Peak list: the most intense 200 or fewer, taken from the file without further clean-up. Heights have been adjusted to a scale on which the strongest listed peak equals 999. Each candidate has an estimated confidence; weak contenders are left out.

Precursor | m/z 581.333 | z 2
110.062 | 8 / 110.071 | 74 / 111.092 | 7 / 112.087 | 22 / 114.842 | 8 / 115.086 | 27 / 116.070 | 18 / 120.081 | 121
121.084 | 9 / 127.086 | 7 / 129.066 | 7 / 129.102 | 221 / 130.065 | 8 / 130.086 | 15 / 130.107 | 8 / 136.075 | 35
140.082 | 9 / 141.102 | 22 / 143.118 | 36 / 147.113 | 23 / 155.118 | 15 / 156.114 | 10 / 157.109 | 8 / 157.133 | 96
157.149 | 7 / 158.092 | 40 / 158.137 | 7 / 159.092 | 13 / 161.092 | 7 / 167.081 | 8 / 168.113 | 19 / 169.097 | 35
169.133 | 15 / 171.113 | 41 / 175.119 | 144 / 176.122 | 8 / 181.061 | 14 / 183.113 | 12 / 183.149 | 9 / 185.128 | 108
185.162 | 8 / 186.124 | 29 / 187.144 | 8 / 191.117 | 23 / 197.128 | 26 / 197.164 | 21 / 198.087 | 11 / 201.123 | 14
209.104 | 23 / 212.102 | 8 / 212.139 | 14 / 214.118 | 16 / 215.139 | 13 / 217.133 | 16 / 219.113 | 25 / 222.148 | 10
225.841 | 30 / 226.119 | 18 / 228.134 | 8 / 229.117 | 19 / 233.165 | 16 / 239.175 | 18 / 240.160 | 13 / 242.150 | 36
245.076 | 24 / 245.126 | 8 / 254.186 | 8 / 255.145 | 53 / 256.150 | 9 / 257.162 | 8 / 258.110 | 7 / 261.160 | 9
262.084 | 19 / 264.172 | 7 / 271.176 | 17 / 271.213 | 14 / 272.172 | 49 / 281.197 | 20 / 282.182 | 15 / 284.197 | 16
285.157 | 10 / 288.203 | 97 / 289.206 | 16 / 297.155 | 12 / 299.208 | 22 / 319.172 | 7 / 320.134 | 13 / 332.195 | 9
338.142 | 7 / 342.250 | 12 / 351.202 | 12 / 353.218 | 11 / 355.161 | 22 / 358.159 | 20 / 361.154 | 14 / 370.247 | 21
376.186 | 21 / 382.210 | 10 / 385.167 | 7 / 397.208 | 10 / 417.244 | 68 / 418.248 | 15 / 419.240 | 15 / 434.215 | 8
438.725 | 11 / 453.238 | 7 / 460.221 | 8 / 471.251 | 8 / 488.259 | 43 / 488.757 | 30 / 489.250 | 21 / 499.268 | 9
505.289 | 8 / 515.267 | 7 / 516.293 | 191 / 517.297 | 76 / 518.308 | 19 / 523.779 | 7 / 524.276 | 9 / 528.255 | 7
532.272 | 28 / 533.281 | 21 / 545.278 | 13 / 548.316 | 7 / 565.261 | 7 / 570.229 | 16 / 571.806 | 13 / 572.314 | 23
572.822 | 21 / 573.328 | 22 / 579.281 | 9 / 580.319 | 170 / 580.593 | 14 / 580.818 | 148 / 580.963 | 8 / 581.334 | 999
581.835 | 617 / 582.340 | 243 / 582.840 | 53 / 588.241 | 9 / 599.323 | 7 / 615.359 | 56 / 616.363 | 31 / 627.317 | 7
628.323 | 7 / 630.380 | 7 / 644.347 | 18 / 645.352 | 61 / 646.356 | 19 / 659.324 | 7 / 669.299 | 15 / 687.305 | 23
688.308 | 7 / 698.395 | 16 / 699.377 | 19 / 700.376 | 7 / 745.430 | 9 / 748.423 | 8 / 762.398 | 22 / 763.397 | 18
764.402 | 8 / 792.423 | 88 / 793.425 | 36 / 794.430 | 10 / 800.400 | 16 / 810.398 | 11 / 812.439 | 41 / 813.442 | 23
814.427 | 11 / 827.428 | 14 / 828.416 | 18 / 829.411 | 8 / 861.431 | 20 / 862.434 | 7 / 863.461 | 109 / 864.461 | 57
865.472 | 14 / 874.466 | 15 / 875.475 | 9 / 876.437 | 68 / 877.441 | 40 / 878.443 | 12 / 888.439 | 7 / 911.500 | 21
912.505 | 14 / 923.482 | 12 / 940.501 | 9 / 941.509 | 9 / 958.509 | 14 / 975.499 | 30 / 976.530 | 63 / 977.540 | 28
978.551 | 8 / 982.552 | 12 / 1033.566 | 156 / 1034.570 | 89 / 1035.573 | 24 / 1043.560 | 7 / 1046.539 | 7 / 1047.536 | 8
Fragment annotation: 175.119 -> y1 +R, 288.203 -> y2 +L, 417.244 -> y3 +E, 532.272 -> y4 +D, 645.352 -> y5 +L, 792.423 -> y6 +F, 863.461 -> y7 +A, 1033.566 -> y9 +GL, 186.124 -> b2 +KG, 299.208 -> b3 +L, 370.247 -> b4 +A, 745.430 -> b7 +FLD, 874.466 -> b8 +E, 157.109 -> y1-H2O, 158.092 -> y1-NH3, 271.176 -> y2-NH3, 628.323 -> y5-NH3, 168.113 -> b2-H2O, 169.097 -> b2-NH3, 281.197 -> b3-H2O, 282.182 -> b3-NH3, 353.218 -> b4-NH3, 271.213 -> a3, 342.250 -> a4, 581.334 -> p(2+), 242.150 -> internal GLA, 332.195 -> internal LAF, 358.159 -> internal LDE, 376.186 -> internal FLD, 112.087 -> imm R-NH3, 120.081 -> imm F, 121.084 -> imm F+i, 176.122 -> y1+i, 289.206 -> y2+i, 418.248 -> y3+i, 581.835 -> p(2+)+i, 582.340 -> p(2+)+2i, 582.840 -> p(2+)+3i, 646.356 -> y5+i, 793.425 -> y6+i, 794.430 -> y6+2i, 864.461 -> y7+i, 865.472 -> y7+2i, 875.475 -> b8+i, 1034.570 -> y9+i, 1035.573 -> y9+2i
Assignment: KGLAFLDELR
Match probability: 0.99
Runners-up: -
PTMs: none; Theoretical neutral mass: 1160.6554 Da; Cleavages seen: 9 of 9; Taxon: Homo sapiens

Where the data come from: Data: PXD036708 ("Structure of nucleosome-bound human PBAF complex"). The sample was taken from Homo sapiens. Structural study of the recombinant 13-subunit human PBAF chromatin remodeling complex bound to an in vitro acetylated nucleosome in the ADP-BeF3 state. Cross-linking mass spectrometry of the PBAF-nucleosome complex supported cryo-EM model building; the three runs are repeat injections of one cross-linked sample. The sample: strain: Expi293F; material: purified recombinant PBAF complex bound to acetylated nucleosome; treatment: DSS cross-linking with ADP-BeF3. The peptides result from digestion with trypsin. The mass spectrometer used was Q Exactive, with HCD as the fragmentation method.